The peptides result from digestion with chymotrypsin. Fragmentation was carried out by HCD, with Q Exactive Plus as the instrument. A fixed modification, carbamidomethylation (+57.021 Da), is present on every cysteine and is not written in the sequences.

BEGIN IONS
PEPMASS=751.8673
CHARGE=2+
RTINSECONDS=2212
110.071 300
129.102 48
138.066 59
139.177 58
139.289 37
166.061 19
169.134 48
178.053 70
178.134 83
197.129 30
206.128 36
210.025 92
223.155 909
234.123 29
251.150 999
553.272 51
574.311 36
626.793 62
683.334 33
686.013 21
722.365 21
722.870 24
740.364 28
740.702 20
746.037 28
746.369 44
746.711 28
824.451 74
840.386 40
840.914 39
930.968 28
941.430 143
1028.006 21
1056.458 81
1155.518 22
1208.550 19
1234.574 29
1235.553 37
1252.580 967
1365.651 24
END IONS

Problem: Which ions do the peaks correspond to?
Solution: y4 = 553.27, y7 +GTE = 840.39, y8 +T = 941.43, y9 +D = 1056.46, y10 +V = 1155.52, y11 +P = 1252.58, y11^2 = 626.79, y12 +L = 1365.65, y12^2 = 683.33, b2 +HL = 251.15, y11-H2O = 1234.57, y11-NH3 = 1235.55, a2 = 223.16, int. PV-CO = 169.13, int. PV = 197.13, imm H = 110.07

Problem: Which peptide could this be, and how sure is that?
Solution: HLPVDTGTENRTY
Match confidence: 99%

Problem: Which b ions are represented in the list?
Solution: b2.

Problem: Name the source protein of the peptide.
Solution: Protein FAM168A (FAM168A, Q92567), residues 82 to 94.

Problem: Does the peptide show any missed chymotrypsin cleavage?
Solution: No missed cleavages.

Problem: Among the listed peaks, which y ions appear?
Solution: y4, y7, y8, y9, y10, y11 and y12.